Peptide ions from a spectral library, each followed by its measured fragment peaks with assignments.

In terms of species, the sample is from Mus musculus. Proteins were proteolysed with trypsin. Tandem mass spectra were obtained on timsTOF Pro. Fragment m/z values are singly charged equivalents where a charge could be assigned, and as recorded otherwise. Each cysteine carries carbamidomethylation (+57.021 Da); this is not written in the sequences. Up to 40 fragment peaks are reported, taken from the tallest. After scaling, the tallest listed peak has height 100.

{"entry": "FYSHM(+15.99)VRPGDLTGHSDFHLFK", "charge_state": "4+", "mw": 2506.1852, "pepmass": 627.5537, "mz_values": [283.143, 294.180, 418.204, 489.238, 606.274, 649.269, 806.417, 893.448, 1149.552, 1206.531, 1252.656, 1254.749, 1442.672, 1506.673, 1570.753, 1653.747, 1669.856, 1762.799, 1790.801, 1816.808, 1825.936, 1903.882, 1908.966, 1953.869, 1972.968, 2000.081, 2046.021, 2072.932, 2100.937, 2110.022, 2179.042, 2197.053, 2296.112, 2360.112, 2443.190, 2490.171, 2490.347, 2507.188, 2508.357, 2844.079], "intensity_values": [10, 9, 6, 7, 6, 6, 8, 18, 7, 7, 6, 93, 6, 7, 6, 7, 6, 9, 13, 7, 7, 8, 9, 6, 8, 23, 13, 15, 8, 14, 9, 47, 9, 12, 10, 8, 14, 17, 100, 7], "label": ["a2", "y2", "", "", "b16+++", "", "y6", "y7", "", "b10", "", "", "", "", "y14", "", "", "", "", "b16", "y16", "", "y17-CH4SO", "", "y17", "", "y18-CH4SO", "a18", "b18", "y18", "y19-H2O", "y19", "y20-CH4SO", "y20", "", "", "", "prec", "", ""]}
Confidence: firm

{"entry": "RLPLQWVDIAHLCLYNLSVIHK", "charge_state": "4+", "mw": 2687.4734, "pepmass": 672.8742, "mz_values": [358.211, 367.245, 385.211, 397.253, 480.329, 497.351, 550.294, 580.396, 582.342, 583.356, 608.386, 696.435, 719.402, 732.391, 756.425, 766.472, 768.428, 769.419, 794.466, 801.929, 810.482, 845.475, 889.962, 973.547, 997.030, 1497.806, 1562.788, 1569.849, 1603.859, 1640.830, 1649.842, 1659.847, 1680.939, 1715.945, 1795.947, 1806.906, 1895.016, 1994.042, 2017.039, 2081.097], "intensity_values": [8, 9, 9, 20, 37, 13, 11, 8, 10, 27, 74, 11, 8, 13, 8, 10, 16, 17, 36, 17, 28, 18, 14, 10, 14, 13, 9, 8, 17, 9, 8, 100, 9, 22, 43, 20, 17, 19, 34, 25], "label": ["", "b3", "", "y3", "b4", "", "", "a5", "", "y5", "b5", "y6", "", "", "", "a6", "", "", "b6", "b13++", "y7", "", "y15-NH3++", "y8", "b16++", "", "", "", "", "", "", "", "y14", "b14", "y15", "", "y16", "", "", "y17"]}
Confidence: firm